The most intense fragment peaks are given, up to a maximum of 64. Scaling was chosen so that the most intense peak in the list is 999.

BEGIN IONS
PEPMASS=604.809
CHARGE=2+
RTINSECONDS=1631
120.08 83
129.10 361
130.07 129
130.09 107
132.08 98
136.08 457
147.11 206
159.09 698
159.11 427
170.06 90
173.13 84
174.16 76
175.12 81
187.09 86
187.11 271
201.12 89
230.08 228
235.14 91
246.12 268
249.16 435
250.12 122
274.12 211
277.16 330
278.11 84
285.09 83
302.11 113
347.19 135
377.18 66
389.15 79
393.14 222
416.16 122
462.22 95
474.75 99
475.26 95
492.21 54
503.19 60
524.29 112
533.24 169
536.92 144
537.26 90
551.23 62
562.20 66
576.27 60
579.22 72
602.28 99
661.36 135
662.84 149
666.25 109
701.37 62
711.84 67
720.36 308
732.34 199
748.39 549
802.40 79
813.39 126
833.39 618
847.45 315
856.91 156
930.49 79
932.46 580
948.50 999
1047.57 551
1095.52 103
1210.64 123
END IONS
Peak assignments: y(1) +R 175.12 | y(5) 732.34 | y(6) +T 833.39 | y(7) +V 932.46 | y(8) +Y 1095.52 | b(2) +LY 277.16 | a(2) 249.16 | Y immonium 136.08 | W immonium 159.09
Putative peptide: LYVTEWNQR [99%]
Elemental formula: C55H81N15O16
Bonds covered: 5 of 8
Taxon: Cellulophaga lytica
Precursor neutral mass: 1207.603 Da
Probable second peptide in the scan: VSWDNYVTVSKADAEK (3+), giving y(1) 147.11 | b(2) 187.11 | y(3) 347.19 | y(4) 462.22 | y(7) 748.39 | y(8) 847.45 | y(9) 948.50 | y(10) 1047.57 | y(11) 1210.64

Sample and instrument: Species listed for the study: Cellulophaga lytica and Pseudosulfitobacter pseudonitzschiae. enzyme=trypsin. Precursors were fragmented using HCD; instrument: Orbitrap Exploris 480.